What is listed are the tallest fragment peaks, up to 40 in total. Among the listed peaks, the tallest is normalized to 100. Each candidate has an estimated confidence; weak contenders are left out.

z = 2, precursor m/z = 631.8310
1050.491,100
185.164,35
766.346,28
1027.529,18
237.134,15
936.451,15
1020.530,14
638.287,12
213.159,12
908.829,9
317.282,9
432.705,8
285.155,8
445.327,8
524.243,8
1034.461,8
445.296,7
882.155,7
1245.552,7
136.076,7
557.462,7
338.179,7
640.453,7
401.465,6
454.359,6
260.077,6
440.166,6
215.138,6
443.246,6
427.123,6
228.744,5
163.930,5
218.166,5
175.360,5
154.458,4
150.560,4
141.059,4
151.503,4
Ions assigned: {"y2": 338.179, "y4": 524.243, "y5": 638.287, "y6": 766.346, "y8": 936.451, "y9": 1050.491, "b2": 213.159, "a2": 185.164, "int. ING": 285.155, "immonium Y": 136.076}
Call: VINGIQNGEYR (confidence 99%)
Mods: none
Elemental formula: C54H87N17O18
Calculated monoisotopic mass: 1261.6415 Da
Matched intensity: 54%
Bond coverage: 6 of 10
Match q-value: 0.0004
Source protein: Tubulin gamma-2 chain (TUBG2, P38558)
Position in protein: 73-83
Organism: Arabidopsis thaliana
Precursor neutral mass: 1261.647 Da

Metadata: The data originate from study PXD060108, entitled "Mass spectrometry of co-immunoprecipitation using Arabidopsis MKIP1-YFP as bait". The sample was prepared from Arabidopsis thaliana. The sample: strain: Col-0; extract: anti-YFP co-immunoprecipitate. The enzyme used for digestion was trypsin. The instrument in this experiment was Q Exactive. Fragment peaks have been charge-reduced to 1+ wherever their charge could be determined.